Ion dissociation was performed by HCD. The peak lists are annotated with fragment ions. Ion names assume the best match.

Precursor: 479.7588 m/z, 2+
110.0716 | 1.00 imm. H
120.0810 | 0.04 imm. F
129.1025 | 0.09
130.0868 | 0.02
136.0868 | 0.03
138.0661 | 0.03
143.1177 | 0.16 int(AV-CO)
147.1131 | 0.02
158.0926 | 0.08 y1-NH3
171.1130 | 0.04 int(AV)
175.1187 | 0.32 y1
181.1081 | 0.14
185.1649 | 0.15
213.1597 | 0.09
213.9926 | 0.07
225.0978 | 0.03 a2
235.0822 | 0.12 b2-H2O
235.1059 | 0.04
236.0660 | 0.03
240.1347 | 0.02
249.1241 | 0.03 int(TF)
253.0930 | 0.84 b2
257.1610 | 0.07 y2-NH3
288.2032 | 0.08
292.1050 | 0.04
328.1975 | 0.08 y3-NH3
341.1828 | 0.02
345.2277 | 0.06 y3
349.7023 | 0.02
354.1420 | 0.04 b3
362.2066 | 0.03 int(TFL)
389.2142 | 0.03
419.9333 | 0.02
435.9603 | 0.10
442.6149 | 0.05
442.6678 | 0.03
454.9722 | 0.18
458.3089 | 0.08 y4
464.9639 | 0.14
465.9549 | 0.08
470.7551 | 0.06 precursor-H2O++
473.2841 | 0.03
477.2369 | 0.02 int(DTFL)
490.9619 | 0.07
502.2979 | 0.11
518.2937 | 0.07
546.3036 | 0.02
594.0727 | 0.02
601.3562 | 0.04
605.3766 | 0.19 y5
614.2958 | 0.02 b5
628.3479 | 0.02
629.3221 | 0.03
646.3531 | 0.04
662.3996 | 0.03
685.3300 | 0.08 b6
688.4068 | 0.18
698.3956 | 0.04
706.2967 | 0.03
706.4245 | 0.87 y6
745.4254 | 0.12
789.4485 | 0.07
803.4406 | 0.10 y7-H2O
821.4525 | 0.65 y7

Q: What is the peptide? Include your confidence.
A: {"HDTFLAVR": "confident, 99%"}

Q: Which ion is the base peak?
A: The ion at m/z 110.0716 is imm. H, corresponding to the immonium ion of histidine.